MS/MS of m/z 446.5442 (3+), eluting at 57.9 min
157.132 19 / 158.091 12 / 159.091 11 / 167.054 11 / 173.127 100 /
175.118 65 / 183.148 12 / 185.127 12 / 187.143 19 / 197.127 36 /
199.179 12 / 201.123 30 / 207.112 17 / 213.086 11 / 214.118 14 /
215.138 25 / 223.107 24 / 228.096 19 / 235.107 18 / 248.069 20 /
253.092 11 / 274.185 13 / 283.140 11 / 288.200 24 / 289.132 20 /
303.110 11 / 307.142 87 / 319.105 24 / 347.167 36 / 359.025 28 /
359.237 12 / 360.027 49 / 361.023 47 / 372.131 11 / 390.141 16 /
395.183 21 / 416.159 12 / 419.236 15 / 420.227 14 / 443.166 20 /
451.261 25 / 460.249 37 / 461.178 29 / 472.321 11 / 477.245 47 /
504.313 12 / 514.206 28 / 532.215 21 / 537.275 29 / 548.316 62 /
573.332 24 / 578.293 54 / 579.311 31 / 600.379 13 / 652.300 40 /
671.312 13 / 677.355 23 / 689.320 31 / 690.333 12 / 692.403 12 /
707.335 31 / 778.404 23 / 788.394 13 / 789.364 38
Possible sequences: {"SC[Carbamidomethyl]AAAAIDTGLC[Carbamidomethyl]K": "99%"}
Modified residues: carbamidomethylation on C2 and carbamidomethylation on C12
Elemental formula: C53H92N16O20S2
Calculated mass: 1336.6115 Da
Mass error: -0.6 ppm
Explained intensity: 28%
Backbone bonds with an ion: 10 of 12
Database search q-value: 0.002
Fragment ions:
* 214.118 = internal-AAA
* 248.069 = b2
* 289.132 = y2-18
* 303.110 = internal-C[Carbamidomethyl]AA
* 307.142 = y2
* 319.105 = b3
* 347.167 = y6^2
* 372.131 = b4-18
* 390.141 = b4
* 420.227 = y3
* 443.166 = b5-18
* 461.178 = b5
* 477.245 = y4
* 514.206 = b6-18
* 532.215 = b6
* 578.293 = y5
* 788.394 = y7-18

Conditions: Digestion was done with trypsin. Recorded on Q Exactive.